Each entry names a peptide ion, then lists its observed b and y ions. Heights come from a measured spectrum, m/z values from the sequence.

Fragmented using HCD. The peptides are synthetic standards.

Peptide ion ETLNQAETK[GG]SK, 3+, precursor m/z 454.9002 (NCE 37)
> m=147.113 i=19 (y1)
> m=231.098 i=16 (b2)
> m=234.145 i=68 (y2)
> m=289.169 i=2 (y4 2+)
> m=458.225 i=17 (b4)
> m=476.283 i=63 (y3)
> m=577.330 i=100 (y4)
> m=586.283 i=14 (b5)
> m=657.320 i=3 (b6)
> m=706.373 i=66 (y5)
> m=777.410 i=35 (y6)
> m=905.469 i=4 (y7)
> m=1019.512 i=4 (y8)

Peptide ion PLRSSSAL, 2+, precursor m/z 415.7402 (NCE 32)
> m=132.102 i=94 (y1)
> m=203.139 i=24 (y2)
> m=211.144 i=2 (b2)
> m=227.642 i=2 (b4 2+)
> m=271.158 i=8 (b5 2+)
> m=314.674 i=16 (b6 2+)
> m=350.193 i=2 (b7 2+)
> m=367.245 i=14 (b3)
> m=454.277 i=4 (b4)
> m=541.309 i=17 (b5)
> m=620.336 i=24 (y6)
> m=628.341 i=94 (b6)
> m=699.378 i=100 (b7)
> m=733.420 i=36 (y7)

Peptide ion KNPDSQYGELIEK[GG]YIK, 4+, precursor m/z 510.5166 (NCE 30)
> m=147.113 i=38 (y1)
> m=243.145 i=14 (b2)
> m=260.197 i=11 (y2)
> m=340.198 i=6 (b3)
> m=423.260 i=21 (y3)
> m=454.266 i=11 (y6 2+)
> m=455.225 i=33 (b4)
> m=457.250 i=5 (y10 3+)
> m=510.808 i=27 (y7 2+)
> m=542.257 i=15 (b5)
> m=575.329 i=10 (y8 2+)
> m=603.840 i=21 (y9 2+)
> m=665.398 i=35 (y4)
> m=670.315 i=38 (b6)
> m=685.372 i=26 (y10 2+)
> m=794.441 i=100 (y5)
> m=833.379 i=6 (b7)
> m=907.525 i=57 (y6)
> m=1020.609 i=21 (y7)
> m=1149.651 i=4 (y8)

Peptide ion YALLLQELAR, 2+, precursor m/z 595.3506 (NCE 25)
> m=175.119 i=7 (y1)
> m=235.108 i=64 (b2)
> m=246.156 i=13 (y2)
> m=348.192 i=67 (b3)
> m=359.240 i=8 (y3)
> m=365.216 i=6 (y6 2+)
> m=421.758 i=3 (y7 2+)
> m=461.276 i=31 (b4)
> m=478.300 i=29 (y8 2+)
> m=488.283 i=20 (y4)
> m=513.819 i=2 (y9 2+)
> m=574.360 i=11 (b5)
> m=616.341 i=66 (y5)
> m=702.419 i=3 (b6)
> m=729.425 i=100 (y6)
> m=831.461 i=3 (b7)
> m=842.509 i=56 (y7)
> m=944.545 i=2 (b8)
> m=955.594 i=35 (y8)
> m=1026.631 i=7 (y9)

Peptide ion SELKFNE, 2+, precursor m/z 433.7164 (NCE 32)
> m=148.060 i=33 (y1)
> m=217.082 i=100 (b2)
> m=330.166 i=10 (b3)
> m=409.172 i=32 (y3)
> m=458.261 i=9 (b4)
> m=537.267 i=45 (y4)
> m=605.329 i=23 (b5)
> m=650.351 i=71 (y5)
> m=719.372 i=8 (b6)
> m=779.393 i=6 (y6)

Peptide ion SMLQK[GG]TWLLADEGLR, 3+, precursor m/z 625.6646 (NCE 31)
> m=175.119 i=6 (y1)
> m=219.080 i=26 (b2)
> m=330.669 i=2 (y6 2+)
> m=332.164 i=8 (b3)
> m=345.224 i=14 (y3)
> m=387.211 i=6 (y7 2+)
> m=443.753 i=2 (y8 2+)
> m=460.222 i=5 (b4)
> m=474.267 i=29 (y4)
> m=495.247 i=2 (b7 2+)
> m=551.789 i=2 (b8 2+)
> m=589.294 i=50 (y5)
> m=660.331 i=100 (y6)
> m=702.360 i=5 (b5)
> m=708.386 i=7 (y11 2+)
> m=772.415 i=6 (y12 2+)
> m=773.415 i=88 (y7)
> m=803.408 i=7 (b6)
> m=828.957 i=6 (y13 2+)
> m=886.499 i=27 (y8)
> m=989.487 i=9 (b7)
> m=1072.579 i=9 (y9)
> m=1102.571 i=9 (b8)
> m=1173.626 i=8 (y10)

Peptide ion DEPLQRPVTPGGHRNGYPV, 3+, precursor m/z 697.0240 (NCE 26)
> m=118.086 i=3 (y1)
> m=215.139 i=100 (y2)
> m=245.077 i=30 (b2)
> m=342.130 i=5 (b3)
> m=518.775 i=5 (b9 2+)
> m=527.265 i=49 (y10 2+)
> m=577.789 i=5 (y11 2+)
> m=705.368 i=5 (y6)
> m=753.900 i=11 (y14 2+)
> m=817.929 i=19 (y15 2+)
> m=856.435 i=5 (b16 2+)
> m=874.471 i=14 (y16 2+)
> m=899.448 i=3 (y8)
> m=922.998 i=95 (y17 2+)
> m=935.495 i=5 (b8)
> m=937.966 i=89 (b17 2+)
> m=956.470 i=5 (y9)
> m=1036.542 i=14 (b9)
> m=1053.522 i=14 (y10)

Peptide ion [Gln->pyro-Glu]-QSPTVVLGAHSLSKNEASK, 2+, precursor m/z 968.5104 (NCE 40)
> m=147.113 i=18 (y1)
> m=199.071 i=3 (b2)
> m=234.145 i=23 (y2)
> m=296.124 i=14 (b3)
> m=305.182 i=17 (y3)
> m=397.172 i=100 (b4)
> m=434.225 i=9 (y4)
> m=496.240 i=47 (b5)
> m=548.267 i=21 (y5)
> m=550.788 i=3 (y10 2+)
> m=595.309 i=20 (b6)
> m=671.360 i=2 (y13 2+)
> m=676.362 i=9 (y6)
> m=708.393 i=3 (b7)
> m=763.394 i=19 (y7)
> m=765.414 i=8 (b8)
> m=876.479 i=10 (y8)
> m=963.511 i=18 (y9)
> m=973.510 i=4 (b10)
> m=1060.542 i=3 (b11)
> m=1100.569 i=11 (y10)
> m=1171.607 i=3 (y11)
> m=1228.628 i=9 (y12)
> m=1341.712 i=10 (y13)
> m=1440.781 i=3 (y14)